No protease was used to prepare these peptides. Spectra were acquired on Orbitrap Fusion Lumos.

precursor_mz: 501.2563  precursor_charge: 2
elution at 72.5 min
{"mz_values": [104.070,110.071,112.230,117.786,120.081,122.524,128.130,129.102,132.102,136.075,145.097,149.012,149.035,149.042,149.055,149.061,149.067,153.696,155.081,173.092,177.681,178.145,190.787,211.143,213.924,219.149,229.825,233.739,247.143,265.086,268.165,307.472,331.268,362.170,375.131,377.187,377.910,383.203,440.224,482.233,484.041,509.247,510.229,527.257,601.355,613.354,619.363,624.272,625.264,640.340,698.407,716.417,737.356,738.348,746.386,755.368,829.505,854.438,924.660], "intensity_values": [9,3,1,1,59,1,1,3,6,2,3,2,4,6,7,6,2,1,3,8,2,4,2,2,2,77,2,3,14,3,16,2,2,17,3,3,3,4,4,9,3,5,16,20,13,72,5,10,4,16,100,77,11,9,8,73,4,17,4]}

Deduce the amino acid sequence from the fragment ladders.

A precursor at m/z 501.2563 with charge 2+ means a neutral mass of 1000.498 Da.

The y series goes from the C-terminus, and its starting value is water plus a proton (19.018):
y1 132.102: +113.084 = L/I
y3 383.203: +251.101 = a mass that would fit H + N
y4 440.224: +57.021 = G
y5 527.257: +87.033 = S
y6 640.340: +113.083 = L/I
y7 755.368: +115.028 = D
y8 854.438: +99.070 = V
MH+ - last y ion: 147.07 = F

Here is the b series, read from the N-terminus and starting from a proton (1.007):
b2 247.143: +246.136 = a mass that would fit F + V
b3 362.170: +115.027 = D

Partial sequence: FVDLSG[251.101 Da]L. L is written for L/I.

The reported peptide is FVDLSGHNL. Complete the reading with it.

251.101: HN, 251.102 by calculation
Whole peptide: calculated 1000.498 Da, measured 1000.498.

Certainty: 99%
Annotation: 110.071 = imm(H); 120.081 = imm(F); 132.102 = y1; 219.149 = a2; 247.143 = b2; 362.170 = b3; 383.203 = y3; 440.224 = y4; 509.247 = y5-H2O; 510.229 = y5-NH3; 527.257 = y5; 640.340 = y6; 737.356 = y7-H2O; 738.348 = b7-H2O; 755.368 = y7; 854.438 = y8